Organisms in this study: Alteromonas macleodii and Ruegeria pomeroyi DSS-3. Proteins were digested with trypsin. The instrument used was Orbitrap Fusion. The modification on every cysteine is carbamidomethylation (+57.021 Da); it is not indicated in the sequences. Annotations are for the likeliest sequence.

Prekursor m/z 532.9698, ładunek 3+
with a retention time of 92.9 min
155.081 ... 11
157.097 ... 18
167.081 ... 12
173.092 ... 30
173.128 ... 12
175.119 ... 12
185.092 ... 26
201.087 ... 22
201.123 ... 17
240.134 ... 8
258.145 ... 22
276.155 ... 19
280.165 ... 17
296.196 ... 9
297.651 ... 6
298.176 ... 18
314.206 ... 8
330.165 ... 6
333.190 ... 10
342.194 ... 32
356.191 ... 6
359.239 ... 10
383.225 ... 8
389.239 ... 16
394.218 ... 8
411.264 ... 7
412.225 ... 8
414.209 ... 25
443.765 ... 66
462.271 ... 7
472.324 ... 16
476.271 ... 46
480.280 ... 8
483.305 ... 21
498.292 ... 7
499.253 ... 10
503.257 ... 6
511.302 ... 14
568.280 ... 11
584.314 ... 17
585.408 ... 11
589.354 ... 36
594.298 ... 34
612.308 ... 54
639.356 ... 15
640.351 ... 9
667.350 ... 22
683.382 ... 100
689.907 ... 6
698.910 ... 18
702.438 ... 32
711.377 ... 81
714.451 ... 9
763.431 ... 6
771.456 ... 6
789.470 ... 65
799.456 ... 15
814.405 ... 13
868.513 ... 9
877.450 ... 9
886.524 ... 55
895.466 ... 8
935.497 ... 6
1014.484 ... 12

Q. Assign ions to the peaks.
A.
y2+: 276.155
y3+: 389.239
y4+: 476.271
y5+: 589.354
y6+: 702.438
y7+: 789.470
y8+: 886.524
y8++: 443.765
y13++: 698.910
y14++: 763.431
b2+: 201.087
b4+: 414.209
b6+: 612.308
b7+: 711.377
b7++: 356.191
b9+: 895.466
y2-H2O+: 258.145
y7-H2O+: 771.456
y8-H2O+: 868.513
y13-H2O++: 689.907
b6-H2O+: 594.298
b6-H2O++: 297.651
b9-H2O+: 877.450
a2+: 173.092
a6+: 584.314
a7+: 683.382
internal-PS-CO: 157.097
internal-PS-H2O: 167.081
internal-TV-CO: 173.128
internal-PS: 185.092
internal-TV: 201.123
internal-PTV-H2O: 280.165
internal-SLL-H2O: 296.196
internal-PTV: 298.176
internal-SLL: 314.206
internal-SLE: 330.165
internal-PSLLS: 498.292

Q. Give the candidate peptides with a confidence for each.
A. AEGRPTVPSLLSLEK
Posterior probability: 99%
Probable second peptide in the scan: RVNELSDAEILAIR, charge 3, m/z 533.63; its peaks: y1+ 175.119, y3+ 359.239, y4+ 472.324, y5+ 585.408, y6+ 714.451, b7+ 814.405, b9+ 1014.484